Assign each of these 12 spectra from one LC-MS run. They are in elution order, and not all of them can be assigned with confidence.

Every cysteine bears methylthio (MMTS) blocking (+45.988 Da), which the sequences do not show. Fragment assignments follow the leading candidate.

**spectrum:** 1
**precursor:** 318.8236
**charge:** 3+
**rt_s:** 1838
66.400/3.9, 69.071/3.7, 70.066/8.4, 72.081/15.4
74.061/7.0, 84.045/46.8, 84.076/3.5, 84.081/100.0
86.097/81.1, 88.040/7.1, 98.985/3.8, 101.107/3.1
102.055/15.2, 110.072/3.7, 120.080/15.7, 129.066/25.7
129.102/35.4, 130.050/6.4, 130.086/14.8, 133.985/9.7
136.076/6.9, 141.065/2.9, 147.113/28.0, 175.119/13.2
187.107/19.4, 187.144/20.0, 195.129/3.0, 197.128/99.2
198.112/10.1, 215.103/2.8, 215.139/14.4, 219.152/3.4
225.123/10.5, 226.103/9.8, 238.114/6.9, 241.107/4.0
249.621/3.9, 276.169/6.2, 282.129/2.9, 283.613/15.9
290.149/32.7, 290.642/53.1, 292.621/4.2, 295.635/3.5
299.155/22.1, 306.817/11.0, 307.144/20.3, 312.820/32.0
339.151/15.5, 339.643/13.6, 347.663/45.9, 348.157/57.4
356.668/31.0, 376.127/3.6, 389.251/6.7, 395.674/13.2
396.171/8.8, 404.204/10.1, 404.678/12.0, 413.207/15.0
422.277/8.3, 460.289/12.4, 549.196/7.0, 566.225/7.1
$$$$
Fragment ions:
  84.081 K-NH3 immonium
  86.097 L/I immonium
  348.157 y7-NH3²⁺
  84.045 E-H2O immonium
  347.663 y7-H2O²⁺
  129.102 y1-H2O
  312.820 prec-H2O³⁺
  356.668 y7²⁺
  147.113 y1
  72.081 V immonium
  102.055 a1
  413.207 y8²⁺
  130.086 y1-NH3
  215.139 a2
  395.674 b8-H2O²⁺
  460.289 y5
  404.678 b8²⁺
  225.123 b2-H2O
  404.204 y8-H2O²⁺
  396.171 b8-NH3²⁺
  74.061 y1²⁺
  238.114 y7³⁺
  389.251 y4
  101.107 K immonium
  195.129 y4²⁺
Hits:
1) EIDVAGGKK + a calcium ion in place of two protons (+37.947 Da) (site open) (prob. 0.90)
Taxon: Saccharomyces cerevisiae

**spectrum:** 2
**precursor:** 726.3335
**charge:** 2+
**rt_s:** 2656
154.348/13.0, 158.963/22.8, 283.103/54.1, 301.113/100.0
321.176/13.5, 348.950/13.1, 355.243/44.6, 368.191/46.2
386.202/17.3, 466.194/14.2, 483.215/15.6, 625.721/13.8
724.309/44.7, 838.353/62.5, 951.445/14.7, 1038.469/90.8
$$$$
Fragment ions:
  301.113 b3
  1038.469 y11
  838.353 y9
  283.103 b3-H2O
  724.309 y8
  483.215 b5-H2O
  951.445 y10
  321.176 y3
Hits:
1) EGNISINSGSGN(+0.98)SSK (prob. 0.85)
Molecular formula: C56H94N18O27
Calculated mass: 1450.6536 Da
Error: -0.8 ppm
Matched intensity: 68%
Taxon: Saccharomyces cerevisiae

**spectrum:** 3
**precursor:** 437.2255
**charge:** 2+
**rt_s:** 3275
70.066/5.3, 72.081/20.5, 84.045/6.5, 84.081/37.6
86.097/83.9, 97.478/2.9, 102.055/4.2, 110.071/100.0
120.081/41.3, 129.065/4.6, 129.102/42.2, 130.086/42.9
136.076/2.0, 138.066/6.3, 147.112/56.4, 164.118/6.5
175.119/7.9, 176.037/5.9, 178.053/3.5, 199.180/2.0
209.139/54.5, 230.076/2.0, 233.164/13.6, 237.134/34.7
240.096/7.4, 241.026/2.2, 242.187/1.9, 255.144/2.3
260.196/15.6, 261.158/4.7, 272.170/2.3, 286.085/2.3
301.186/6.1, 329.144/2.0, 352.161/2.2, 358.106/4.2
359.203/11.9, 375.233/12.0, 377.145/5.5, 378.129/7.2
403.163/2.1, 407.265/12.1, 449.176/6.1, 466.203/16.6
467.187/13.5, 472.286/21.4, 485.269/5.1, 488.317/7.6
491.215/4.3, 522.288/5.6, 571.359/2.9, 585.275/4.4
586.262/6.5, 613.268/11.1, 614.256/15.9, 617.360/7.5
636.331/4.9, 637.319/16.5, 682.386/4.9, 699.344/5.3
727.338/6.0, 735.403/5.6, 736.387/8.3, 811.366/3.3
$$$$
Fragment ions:
  110.071 H immonium
  86.097 L/I immonium
  147.112 y1
  209.139 a2
  130.086 y1-NH3
  129.102 y1-H2O
  120.081 F immonium
  84.081 K-NH3 immonium
  237.134 b2
  72.081 V immonium
  637.319 y5
  614.256 b5
  260.196 y2
  233.164 internal FL-CO
  467.187 b4
  407.265 y3
  736.387 y6
  378.129 internal N(+0.98)DF
  586.262 a5
  449.176 b4-H2O
  727.338 b6
  522.288 y4
  699.344 a6
  261.158 internal FL
  491.215 internal N(+0.98)DFL
  352.161 b3
  242.187 y2-H2O
Hits:
1) HVN(+0.98)DFLK (prob. 0.99)
Molecular formula: C40H60N10O12
Calculated mass: 872.4392 Da
Error: -3.2 ppm
Matched intensity: 75%
Taxon: Saccharomyces cerevisiae

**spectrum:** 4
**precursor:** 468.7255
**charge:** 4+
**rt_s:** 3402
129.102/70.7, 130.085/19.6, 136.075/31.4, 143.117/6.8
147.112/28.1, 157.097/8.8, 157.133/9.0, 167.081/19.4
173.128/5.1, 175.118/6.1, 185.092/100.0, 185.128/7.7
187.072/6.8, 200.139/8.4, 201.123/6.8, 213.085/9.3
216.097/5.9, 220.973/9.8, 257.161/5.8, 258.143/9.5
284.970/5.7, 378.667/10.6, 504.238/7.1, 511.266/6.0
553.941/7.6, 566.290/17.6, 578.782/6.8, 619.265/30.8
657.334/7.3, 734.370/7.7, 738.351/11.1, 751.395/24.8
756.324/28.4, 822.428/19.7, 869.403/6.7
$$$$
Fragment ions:
  185.092 a2
  129.102 y1-H2O
  136.075 Y immonium
  619.265 y5
  756.324 y6
  147.112 y1
  130.085 y1-NH3
  738.351 y12²⁺
  378.667 y6²⁺
  258.143 y2-NH3
  213.085 b2
  553.941 y14³⁺
  504.238 y4
  201.123 internal TV
  869.403 y7
  257.161 y2-H2O
  173.128 internal TV-CO
Hits:
1) DPPSYKDTVLHDNN(+0.98)QK (prob. 0.55)
2) DPPSYKDTVLHDN(+0.98)NQK (prob. 0.30)
The site of the modification is ambiguous.
Taxon: Saccharomyces cerevisiae

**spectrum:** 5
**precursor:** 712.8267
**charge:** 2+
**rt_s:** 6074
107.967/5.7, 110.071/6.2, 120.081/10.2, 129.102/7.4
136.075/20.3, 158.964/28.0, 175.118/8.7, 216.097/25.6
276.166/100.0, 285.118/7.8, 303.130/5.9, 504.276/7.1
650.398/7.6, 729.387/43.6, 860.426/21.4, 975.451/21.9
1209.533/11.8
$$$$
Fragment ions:
  276.166 y2
  729.387 y6
  216.097 b2
  975.451 y8
  860.426 y7
  120.081 F immonium
  175.118 y1
  285.118 b3-H2O
  504.276 y4
  303.130 b3
Hits:
1) TNSFDMPQLN(+0.98)TR (prob. 0.99)
Molecular formula: C59H93N17O22S
Calculated mass: 1423.6402 Da
Error: -0.9 ppm
Matched intensity: 74%
Taxon: Saccharomyces cerevisiae

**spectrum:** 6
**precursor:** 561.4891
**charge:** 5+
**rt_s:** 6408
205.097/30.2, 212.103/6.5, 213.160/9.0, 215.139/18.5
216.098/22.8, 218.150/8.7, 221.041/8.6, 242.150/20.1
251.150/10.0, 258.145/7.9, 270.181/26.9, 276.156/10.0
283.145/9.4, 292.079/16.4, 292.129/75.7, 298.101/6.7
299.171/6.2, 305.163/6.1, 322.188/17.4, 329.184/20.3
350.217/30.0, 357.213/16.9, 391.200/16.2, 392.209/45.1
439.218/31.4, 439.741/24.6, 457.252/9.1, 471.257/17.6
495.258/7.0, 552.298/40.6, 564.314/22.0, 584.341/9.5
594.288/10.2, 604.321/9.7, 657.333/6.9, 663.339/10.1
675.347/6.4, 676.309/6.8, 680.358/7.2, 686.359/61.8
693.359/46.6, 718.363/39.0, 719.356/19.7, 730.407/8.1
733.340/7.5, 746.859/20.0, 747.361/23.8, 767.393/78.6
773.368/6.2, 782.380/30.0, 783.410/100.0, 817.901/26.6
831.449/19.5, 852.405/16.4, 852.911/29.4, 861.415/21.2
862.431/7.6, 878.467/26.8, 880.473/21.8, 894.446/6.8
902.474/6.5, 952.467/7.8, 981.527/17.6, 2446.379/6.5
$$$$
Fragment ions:
  767.393 y6
  552.298 y4
  439.218 y3
  350.217 b3
  782.380 b14²⁺
  852.911 b16-NH3²⁺
  817.901 b15²⁺
  747.361 b13²⁺ isotope
  880.473 y7
  861.415 b16²⁺
  329.184 internal LSQ
  746.859 b13²⁺
  981.527 y8
  357.213 internal IDK
  852.405 b16-H2O²⁺
  663.339 y5-NH3
  276.156 y2
  213.160 b2
  258.145 y2-H2O
  952.467 b18-H2O²⁺
  680.358 y5
  773.368 b14-H2O²⁺
Hits:
1) VLHIDKQDHYGGEAASVTLSQLYEK as its M+2 isotope (prob. 0.99)
Molecular formula: C124H193N33O41
Calculated mass: 2800.4032 Da
Matched intensity: 37%
Taxon: Saccharomyces cerevisiae

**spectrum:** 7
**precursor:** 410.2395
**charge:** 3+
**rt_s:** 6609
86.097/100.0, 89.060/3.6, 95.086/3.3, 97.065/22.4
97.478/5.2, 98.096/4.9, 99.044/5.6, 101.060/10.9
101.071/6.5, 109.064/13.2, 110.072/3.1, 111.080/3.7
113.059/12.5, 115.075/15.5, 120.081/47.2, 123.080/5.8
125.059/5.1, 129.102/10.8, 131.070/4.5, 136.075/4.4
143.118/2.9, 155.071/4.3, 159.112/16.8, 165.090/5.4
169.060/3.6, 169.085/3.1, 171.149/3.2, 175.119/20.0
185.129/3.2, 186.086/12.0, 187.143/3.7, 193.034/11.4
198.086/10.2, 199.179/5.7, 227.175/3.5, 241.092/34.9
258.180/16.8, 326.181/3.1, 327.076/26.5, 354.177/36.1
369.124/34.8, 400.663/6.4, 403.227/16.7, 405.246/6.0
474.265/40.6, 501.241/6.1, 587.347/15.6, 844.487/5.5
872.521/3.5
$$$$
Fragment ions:
  86.097 L/I immonium
  474.265 y4
  175.119 y1
  403.227 y3
  587.347 y5
  186.086 b2
  101.071 Q immonium
  844.487 y8
  169.060 b2-NH3
Hits:
1) GQVVGSIIALDR as its M+1 isotope (prob. 0.99)
Molecular formula: C53H94N16O17
Calculated mass: 1226.6983 Da
Matched intensity: 34%
Taxon: Saccharomyces cerevisiae

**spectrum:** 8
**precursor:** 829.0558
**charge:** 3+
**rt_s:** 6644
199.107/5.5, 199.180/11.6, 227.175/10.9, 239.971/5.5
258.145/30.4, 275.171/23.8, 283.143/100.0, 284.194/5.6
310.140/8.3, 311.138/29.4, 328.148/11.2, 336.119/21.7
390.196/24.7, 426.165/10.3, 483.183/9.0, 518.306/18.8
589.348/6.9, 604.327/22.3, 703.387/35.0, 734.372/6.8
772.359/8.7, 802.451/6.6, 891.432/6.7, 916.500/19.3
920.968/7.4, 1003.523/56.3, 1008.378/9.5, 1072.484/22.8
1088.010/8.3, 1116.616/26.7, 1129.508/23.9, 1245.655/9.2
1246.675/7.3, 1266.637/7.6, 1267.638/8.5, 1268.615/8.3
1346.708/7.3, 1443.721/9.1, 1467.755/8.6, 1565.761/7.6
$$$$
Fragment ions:
  283.143 a2
  258.145 y2-NH3
  311.138 b2
  390.196 y3
  275.171 y2
  604.327 y5
  336.119 internal YDG
  426.165 b3
  483.183 b4
  1467.755 y13
  1267.638 y11
  1088.010 y20²⁺
  734.372 y13²⁺
Hits:
1) FYDGYN(+0.98)GSISINGHNIQTIDQK (prob. 0.85)
Molecular formula: C109H161N29O38
Calculated mass: 2484.1557 Da
Error: -4.1 ppm
Matched intensity: 46%
Taxon: Saccharomyces cerevisiae

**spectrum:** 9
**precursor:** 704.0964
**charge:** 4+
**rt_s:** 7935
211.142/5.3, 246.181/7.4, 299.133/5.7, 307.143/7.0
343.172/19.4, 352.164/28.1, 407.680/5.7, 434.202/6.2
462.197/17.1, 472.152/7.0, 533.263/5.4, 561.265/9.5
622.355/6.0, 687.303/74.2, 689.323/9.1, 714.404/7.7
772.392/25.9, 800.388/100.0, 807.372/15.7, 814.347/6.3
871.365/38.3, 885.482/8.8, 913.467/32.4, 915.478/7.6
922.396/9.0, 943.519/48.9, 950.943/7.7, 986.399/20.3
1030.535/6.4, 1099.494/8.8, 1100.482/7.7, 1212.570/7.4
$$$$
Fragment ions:
  800.388 b8
  687.303 b7
  871.365 y7
  913.467 b9
  772.392 a8
  986.399 y8
  343.172 b3
  462.197 internal PSNY
  807.372 y7-CH4SO
  561.265 internal PSNYV
  689.323 internal PSNYVQ
  922.396 y8-CH4SO
  885.482 a9
  1099.494 y9
  950.943 y16²⁺
  1212.570 y10
  814.347 y6
  407.680 y6²⁺
  299.133 internal PSN
  211.142 internal IP
Hits:
1) RAN(+0.98)GETGIIPSNYVQLIDGPEEM(+15.99)HR (prob. 0.85)
Molecular formula: C119H189N35O42S
Calculated mass: 2812.3450 Da
Error: +4.1 ppm
Matched intensity: 75%
Taxon: Saccharomyces cerevisiae

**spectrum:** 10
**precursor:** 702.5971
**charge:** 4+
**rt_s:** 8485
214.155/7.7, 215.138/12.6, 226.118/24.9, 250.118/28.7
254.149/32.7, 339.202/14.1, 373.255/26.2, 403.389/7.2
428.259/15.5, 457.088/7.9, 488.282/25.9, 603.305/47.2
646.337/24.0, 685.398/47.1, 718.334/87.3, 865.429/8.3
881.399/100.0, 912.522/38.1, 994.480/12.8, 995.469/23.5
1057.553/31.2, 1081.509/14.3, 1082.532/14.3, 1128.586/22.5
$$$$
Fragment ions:
  881.399 y7
  718.334 y6
  603.305 y5
  373.255 y3
  488.282 y4
  226.118 internal PQ
  646.337 b6
  1081.509 y9
  339.202 internal PQL
  994.480 y8
  215.138 internal LT
Hits:
1) KSTESICSLTKPQLYSLYDDDVVR as its M+1 isotope (prob. 0.90)
Molecular formula: C121H196N30O42S2
Calculated mass: 2805.3565 Da
Matched intensity: 58%
Taxon: Saccharomyces cerevisiae

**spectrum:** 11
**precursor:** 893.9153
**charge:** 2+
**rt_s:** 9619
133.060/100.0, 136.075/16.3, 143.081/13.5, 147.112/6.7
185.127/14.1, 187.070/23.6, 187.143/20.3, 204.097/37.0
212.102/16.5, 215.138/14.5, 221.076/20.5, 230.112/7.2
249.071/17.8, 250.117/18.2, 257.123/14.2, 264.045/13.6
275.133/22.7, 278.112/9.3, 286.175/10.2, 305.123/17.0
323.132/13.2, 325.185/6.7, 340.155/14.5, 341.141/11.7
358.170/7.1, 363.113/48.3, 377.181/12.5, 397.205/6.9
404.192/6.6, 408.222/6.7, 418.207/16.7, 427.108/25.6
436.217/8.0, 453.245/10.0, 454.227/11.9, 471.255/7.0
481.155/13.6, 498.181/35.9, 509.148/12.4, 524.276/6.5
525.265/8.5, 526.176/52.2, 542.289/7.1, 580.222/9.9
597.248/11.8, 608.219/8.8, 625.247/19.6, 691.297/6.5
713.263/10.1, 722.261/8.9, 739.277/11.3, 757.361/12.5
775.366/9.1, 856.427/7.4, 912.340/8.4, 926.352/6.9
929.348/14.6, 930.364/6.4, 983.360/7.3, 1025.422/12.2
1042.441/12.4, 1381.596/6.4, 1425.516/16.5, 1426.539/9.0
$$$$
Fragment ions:
  133.060 y1
  526.176 b4
  363.113 b3
  204.097 y2
  498.181 a4
  427.108 internal CNY
  187.070 y2-NH3
  275.133 y3
  221.076 a2
  187.143 internal TI-CO
  625.247 b5
  250.117 internal NY-CO
  249.071 b2
  305.123 internal NW(+3.99)
  418.207 internal NW(+3.99)I
  212.102 internal QT-H2O
  136.075 Y immonium
  215.138 internal TI
  257.123 y3-H2O
  185.127 internal IA
  264.045 internal CN
  143.081 internal AA
  377.181 internal NYV
  1042.441 b8
  509.148 b4-NH3
  1025.422 b8-NH3
  597.248 a5
  286.175 internal TIA
  278.112 internal NY
  722.261 b6-NH3
  608.219 b5-NH3
  912.340 b7-NH3
  230.112 internal QT
  358.170 internal QQT
  471.255 y5-H2O
  404.192 internal VNW(+3.99)
  1381.596 b11-H2O
Hits:
1) VCNYVNW(+3.99)IQQTIAAN (prob. 0.90)
Molecular formula: C77H119N21O24S2
Calculated mass: 1785.8178 Da
Error: -1.0 ppm
Matched intensity: 74%
Taxon: Sus scrofa

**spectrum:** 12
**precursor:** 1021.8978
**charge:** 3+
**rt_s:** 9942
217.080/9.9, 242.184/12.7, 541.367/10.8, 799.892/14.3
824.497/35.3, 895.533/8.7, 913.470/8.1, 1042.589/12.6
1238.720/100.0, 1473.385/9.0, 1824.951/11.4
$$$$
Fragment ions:
  1238.720 y11
  824.497 y7
  799.892 b15²⁺
  242.184 y2-H2O
  1824.951 b17
  541.367 y5
  217.080 b2
  895.533 y8
Hits:
1) SELKPSLDKGDVVDDIIPVFAPWPALLK as its M+1 isotope (prob. 0.90)
Molecular formula: C144H228N32O41
Calculated mass: 3061.6740 Da
Matched intensity: 87%
Taxon: Saccharomyces cerevisiae

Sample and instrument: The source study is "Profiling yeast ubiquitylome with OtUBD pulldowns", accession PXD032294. The sample comes from Saccharomyces cerevisiae. Experimental condition: material: whole cell lysate, affinity pulldown eluate; medium: YPD; time: mid-exponential phase. Proteins were digested with trypsin. Instrument = Q Exactive.